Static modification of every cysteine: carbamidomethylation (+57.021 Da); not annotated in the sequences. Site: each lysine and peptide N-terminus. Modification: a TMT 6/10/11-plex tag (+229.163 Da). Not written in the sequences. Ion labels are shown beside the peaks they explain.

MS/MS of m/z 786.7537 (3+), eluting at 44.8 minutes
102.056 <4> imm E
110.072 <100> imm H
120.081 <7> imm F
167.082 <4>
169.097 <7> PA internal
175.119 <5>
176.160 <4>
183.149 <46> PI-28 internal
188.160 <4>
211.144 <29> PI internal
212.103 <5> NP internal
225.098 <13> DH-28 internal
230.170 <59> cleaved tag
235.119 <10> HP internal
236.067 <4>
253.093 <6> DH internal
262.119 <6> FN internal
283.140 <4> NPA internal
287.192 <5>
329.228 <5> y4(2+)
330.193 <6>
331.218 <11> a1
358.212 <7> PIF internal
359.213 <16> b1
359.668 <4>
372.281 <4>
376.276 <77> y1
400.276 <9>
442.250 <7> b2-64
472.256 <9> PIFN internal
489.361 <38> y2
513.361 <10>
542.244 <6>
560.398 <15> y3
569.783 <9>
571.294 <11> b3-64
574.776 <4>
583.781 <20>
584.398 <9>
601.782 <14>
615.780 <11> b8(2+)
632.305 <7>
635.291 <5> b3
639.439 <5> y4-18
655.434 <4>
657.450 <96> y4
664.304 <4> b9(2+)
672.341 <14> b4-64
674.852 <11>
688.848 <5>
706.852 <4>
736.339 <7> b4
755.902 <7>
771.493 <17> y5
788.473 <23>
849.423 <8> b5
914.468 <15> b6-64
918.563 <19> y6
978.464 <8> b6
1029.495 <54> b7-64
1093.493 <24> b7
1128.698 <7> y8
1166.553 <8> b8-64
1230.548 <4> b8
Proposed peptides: {"EM(ox)ETLEDHPIFNPAIK": "very high"}
Modifications: oxidation on M2; Formula: C100[13C]8H170N22[15N]2O32S; Calculated mass: 2357.2343 Da; Precursor error: +2.1 ppm; Organism: Mus musculus; Measured neutral mass: 2357.239 Da; Residues the ladder does not order: M2-E3

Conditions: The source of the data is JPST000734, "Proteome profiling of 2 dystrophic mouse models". Sample source (organism): Mus musculus. Cleavage enzyme: trypsin. Fragmentation by HCD; spectra measured on Q Exactive.